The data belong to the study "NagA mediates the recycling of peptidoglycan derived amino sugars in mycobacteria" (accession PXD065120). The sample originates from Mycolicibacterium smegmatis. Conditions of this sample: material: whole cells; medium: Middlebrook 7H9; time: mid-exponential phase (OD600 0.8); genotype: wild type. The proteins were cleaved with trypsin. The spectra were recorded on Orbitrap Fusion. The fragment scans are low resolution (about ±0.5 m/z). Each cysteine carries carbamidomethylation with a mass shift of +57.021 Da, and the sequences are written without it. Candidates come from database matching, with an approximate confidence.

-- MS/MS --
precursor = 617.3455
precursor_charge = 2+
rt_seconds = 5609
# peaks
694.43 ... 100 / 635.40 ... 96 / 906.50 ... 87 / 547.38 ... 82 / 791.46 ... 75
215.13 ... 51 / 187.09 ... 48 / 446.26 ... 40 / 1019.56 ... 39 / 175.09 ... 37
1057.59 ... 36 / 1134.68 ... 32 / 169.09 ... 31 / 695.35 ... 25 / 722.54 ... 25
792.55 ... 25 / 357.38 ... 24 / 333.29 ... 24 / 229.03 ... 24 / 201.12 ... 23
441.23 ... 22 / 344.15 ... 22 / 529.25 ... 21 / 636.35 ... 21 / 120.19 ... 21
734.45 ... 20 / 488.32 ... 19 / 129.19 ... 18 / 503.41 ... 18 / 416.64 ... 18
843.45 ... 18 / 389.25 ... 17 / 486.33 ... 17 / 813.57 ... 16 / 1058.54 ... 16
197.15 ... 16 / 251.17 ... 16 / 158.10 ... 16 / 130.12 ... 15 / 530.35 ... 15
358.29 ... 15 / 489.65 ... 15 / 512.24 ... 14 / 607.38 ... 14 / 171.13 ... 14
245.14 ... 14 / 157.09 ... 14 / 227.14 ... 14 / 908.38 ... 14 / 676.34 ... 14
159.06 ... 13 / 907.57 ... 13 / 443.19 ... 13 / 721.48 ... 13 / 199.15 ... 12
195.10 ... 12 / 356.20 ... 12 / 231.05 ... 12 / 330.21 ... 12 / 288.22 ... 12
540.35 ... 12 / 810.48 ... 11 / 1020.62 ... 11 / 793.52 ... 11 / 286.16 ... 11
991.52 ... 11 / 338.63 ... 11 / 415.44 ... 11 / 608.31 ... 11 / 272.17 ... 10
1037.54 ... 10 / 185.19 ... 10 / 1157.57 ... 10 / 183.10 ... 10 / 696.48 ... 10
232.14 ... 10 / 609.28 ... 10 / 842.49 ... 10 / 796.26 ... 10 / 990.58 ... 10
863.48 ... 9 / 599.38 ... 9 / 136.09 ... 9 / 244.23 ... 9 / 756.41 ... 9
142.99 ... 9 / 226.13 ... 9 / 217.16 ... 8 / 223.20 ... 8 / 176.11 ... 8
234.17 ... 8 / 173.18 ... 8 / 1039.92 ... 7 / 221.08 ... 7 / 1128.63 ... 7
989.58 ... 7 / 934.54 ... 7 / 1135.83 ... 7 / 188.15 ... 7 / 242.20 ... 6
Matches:
* VDLDGVFVTLR: almost certain
Mods: none
Molecular formula: C56H92N14O17
Precursor error: -0.0 ppm
Cleavages seen: 10 of 10
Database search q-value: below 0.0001
Observed mass: 1232.676 Da
Order taken from the database: none
Annotated peaks:
| m/z | ion |
|---|---|
| 120.19 | Imm-F |
| 157.09 | y1-H2O |
| 158.10 | y1-NH3 |
| 175.09 | y1 |
| 187.09 | a2 |
| 197.15 | b2-H2O |
| 215.13 | b2 |
| 288.22 | y2 |
| 389.25 | y3 |
| 443.19 | b4 |
| 488.32 | y4 |
| 599.38 | b6 |
| 635.40 | y5 |
| 636.35 | y5 isotope |
| 734.45 | y6 |
| 791.46 | y7 |
| 792.55 | y7 isotope |
| 906.50 | y8 |
| 907.57 | y8 isotope |
| 1019.56 | y9 |
| 1020.62 | y9 isotope |
| 1134.68 | y10 |
| 1135.83 | y10 isotope |